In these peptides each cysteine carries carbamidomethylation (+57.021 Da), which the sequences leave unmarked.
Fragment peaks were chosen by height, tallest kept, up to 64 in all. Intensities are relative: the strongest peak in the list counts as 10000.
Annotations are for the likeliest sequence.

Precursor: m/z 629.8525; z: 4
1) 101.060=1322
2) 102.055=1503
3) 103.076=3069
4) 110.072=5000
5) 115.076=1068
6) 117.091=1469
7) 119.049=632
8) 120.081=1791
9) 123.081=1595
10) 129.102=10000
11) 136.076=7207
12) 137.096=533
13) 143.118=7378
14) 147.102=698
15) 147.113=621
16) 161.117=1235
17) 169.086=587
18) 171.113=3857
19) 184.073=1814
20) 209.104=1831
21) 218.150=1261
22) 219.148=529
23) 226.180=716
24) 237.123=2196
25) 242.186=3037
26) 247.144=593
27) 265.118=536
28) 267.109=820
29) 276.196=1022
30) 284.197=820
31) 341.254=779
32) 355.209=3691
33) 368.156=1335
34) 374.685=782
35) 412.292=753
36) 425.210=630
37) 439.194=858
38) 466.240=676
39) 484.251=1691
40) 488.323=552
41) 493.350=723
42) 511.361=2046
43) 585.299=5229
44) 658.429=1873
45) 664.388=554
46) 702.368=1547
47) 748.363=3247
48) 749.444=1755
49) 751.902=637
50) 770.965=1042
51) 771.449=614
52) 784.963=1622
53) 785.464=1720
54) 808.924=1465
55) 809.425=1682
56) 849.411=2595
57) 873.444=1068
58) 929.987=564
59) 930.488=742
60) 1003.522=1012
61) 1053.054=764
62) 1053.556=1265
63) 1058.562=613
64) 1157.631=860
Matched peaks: 102.055 Imm-E; 110.072 Imm-H; 120.081 Imm-F; 129.102 y1-H2O; 136.076 Imm-Y; 143.118 a2; 147.113 y1; 171.113 b2; 209.104 internal HA; 218.150 y2; 219.148 internal VF-CO; 237.123 internal TY-CO; 242.186 internal LK; 247.144 internal VF; 265.118 internal TY; 267.109 internal EH; 284.197 b3; 341.254 internal VLK; 355.209 y3; 368.156 internal TEH; 374.685 y6++; 412.292 b4; 425.210 y7++; 439.194 internal TEHA; 466.240 y4-H2O; 484.251 y4; 488.323 internal LKVF; 493.350 b5-H2O; 511.361 b5; 585.299 y5; 658.429 b6; 702.368 y12++; 748.363 y6; 749.444 b13++; 751.902 y13++; 784.963 b14++; 785.464 b14++ isotope; 808.924 y14++; 809.425 y14++ isotope; 849.411 y7; 873.444 y15++; 929.987 y16++; 930.488 y16++ isotope; 1003.522 y17++; 1053.054 y18++; 1053.556 y18++ isotope
Proposed peptides: {"AVLKVFLENVIRDAVTYTEHAK": 0.99}
Modified residues: none | Explained intensity: 83% | Observed mass: 2515.381 Da | Stretches of unproven order: A1-V2, I11-D13

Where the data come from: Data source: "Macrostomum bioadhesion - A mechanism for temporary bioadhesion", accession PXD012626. Species of origin: Macrostomum lignano. Recorded for this sample: strain: DV1. Enzymatic digestion was performed using trypsin. Fragmentation: HCD; instrument: Q Exactive.